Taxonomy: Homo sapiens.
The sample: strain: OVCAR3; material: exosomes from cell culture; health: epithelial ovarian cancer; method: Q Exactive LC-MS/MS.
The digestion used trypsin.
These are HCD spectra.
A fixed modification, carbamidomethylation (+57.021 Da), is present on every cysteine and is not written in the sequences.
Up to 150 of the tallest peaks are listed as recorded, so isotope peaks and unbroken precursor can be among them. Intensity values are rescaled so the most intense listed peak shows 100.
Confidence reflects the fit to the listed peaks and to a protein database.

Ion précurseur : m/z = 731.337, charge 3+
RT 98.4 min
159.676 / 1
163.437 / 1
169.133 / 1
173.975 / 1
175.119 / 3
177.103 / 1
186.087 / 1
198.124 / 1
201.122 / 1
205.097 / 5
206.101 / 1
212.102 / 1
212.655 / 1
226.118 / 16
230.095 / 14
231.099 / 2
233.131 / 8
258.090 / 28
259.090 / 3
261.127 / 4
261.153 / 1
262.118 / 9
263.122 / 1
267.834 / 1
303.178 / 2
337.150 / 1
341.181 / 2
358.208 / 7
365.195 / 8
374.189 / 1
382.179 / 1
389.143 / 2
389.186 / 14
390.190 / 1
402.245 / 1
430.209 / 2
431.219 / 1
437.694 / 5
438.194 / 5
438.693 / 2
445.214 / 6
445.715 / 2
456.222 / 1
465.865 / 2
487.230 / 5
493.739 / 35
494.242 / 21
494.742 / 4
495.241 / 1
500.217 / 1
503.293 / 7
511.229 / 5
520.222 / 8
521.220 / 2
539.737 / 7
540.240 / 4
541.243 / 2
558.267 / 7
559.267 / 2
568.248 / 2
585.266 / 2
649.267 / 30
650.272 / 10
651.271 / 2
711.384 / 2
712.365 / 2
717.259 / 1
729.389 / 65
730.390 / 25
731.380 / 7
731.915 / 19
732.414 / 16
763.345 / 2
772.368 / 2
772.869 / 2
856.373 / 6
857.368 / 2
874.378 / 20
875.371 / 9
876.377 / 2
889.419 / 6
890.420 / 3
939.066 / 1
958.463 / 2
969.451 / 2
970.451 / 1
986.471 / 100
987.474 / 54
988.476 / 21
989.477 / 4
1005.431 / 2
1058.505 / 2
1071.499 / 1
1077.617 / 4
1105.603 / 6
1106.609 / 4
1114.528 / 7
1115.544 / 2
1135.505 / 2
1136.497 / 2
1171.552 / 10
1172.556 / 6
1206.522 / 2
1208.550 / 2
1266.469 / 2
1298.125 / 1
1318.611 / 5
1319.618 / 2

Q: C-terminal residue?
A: The residue is arginine (R).

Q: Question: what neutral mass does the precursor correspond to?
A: Neutral mass: 2190.989 Da; formula: (m/z − 1.00728) × 3.

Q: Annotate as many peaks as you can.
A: y1+ 175.12 | y2+ 303.18 | y3+ 402.25 | y4+ 503.29 | y6+ 729.39 | y6++ 365.20 | y7+ 889.42 | y7++ 445.21 | y8+ 986.47 | y8++ 493.74 | y10+ 1114.53 | y11+ 1171.55 | y12+ 1318.61 | y14++ 772.37 | b2+ 261.13 | b3+ 389.19 | b4+ 520.22 | b5+ 649.27 | b7+ 874.38 | b11+ 1206.52 | y6-H2O+ 711.38 | y6-NH3+ 712.37 | y8-NH3+ 969.45 | b5-CH4SO+ 585.27 | b7-H2O+ 856.37 | b10-CH4SO+ 1071.50 | a2+ 233.13 | internal FG-CO 177.10 | internal GGA 186.09 | internal PQ-CO 198.12 | internal TV 201.12 | internal FG 205.10 | internal PQ 226.12 | internal PC-CO 230.10 | internal ET 231.10 | internal PC 258.09 | internal FGG 262.12 | internal PQFG 430.21 | internal PQFGG 487.23 | internal PQFGGA 558.27 | internal FG 13C 206.10 | internal FGG 13C 263.12 | b3+ 13C 390.19 | y7++ 13C 445.72 | y8++ 13C 494.24 | y8++ 13C2 494.74 | y8++ 13C3 495.24 | b4+ 13C 521.22 | internal PQFGGA 13C 559.27 | b5+ 13C 650.27 | b5+ 13C2 651.27 | y6+ 13C 730.39 | y14++ 13C 772.87 | y7+ 13C 890.42 | y8-NH3+ 13C 970.45 | y8+ 13C 987.47 | y8+ 13C2 988.48 | y8+ 13C3 989.48 | y11+ 13C 1172.56 | y12+ 13C 1319.62

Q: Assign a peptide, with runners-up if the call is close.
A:
1) M(ox)IQMEPQFGGAPCPETVQR	99%

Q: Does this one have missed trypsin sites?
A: Count: 0.

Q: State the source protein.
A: Spondin-1 (SPON1, Q9HCB6), residues 694 to 712.

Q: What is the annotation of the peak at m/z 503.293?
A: It is y4+ at m/z 503.293: the last 4 residues (TVQR), charge 1+.

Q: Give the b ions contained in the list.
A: b2, b3, b4, b5, b7 and b11.